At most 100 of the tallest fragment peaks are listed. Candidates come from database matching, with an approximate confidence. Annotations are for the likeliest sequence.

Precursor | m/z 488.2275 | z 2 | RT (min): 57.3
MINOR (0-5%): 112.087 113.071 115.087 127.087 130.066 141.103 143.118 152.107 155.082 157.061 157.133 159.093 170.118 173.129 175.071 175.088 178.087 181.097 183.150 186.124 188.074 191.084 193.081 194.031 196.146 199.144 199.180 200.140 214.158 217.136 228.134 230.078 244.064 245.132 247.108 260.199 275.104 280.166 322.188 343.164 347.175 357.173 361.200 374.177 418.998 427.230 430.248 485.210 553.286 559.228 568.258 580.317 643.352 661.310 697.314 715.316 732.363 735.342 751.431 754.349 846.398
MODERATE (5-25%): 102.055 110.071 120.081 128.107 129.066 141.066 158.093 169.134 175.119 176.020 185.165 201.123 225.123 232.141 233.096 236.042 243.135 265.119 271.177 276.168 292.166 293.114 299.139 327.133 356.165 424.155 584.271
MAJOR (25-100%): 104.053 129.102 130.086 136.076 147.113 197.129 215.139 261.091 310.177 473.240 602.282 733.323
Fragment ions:
102.055,a1
104.053,imm M
129.102,y1-H2O
130.086,y1-NH3
136.076,imm Y
147.113,y1
215.139,a2
217.136,int. LM-CO
225.123,b2-H2O
233.096,int. ME-CO
243.135,b2
245.132,int. LM
261.091,int. ME
265.119,int. EY-CO
275.104,int. EY-H2O
292.166,y2-H2O
293.114,int. EY
299.139,int. YY-CO
310.177,y2
327.133,int. YY
356.165,b3-H2O
374.177,b3
424.155,int. MEY
473.240,y3
485.210,b4-H2O
584.271,y4-H2O
602.282,y4
715.316,y5-H2O
733.323,y5
Best candidate: ELMEYYK, firm, 99%
Modifications: none
Molecular formula: C45H66N8O14S
Mass error: -1.5 ppm
Share of listed intensity explained: 68%
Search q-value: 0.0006
Source protein: protein-serine/threonine phosphatase (101745024, A0A8R2CAB1)
Location: 184-190
Taxon: Bombyx mori

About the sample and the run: organism=Bombyx mori. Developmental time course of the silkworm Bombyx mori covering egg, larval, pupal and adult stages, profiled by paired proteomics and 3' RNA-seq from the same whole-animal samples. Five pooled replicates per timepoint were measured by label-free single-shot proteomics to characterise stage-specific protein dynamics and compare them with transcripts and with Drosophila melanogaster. The sample: material: whole animal; time: egg, freshly laid (white); stage: egg. The protease here was trypsin. MS/MS on Orbitrap Exploris 480, fragmentation by HCD.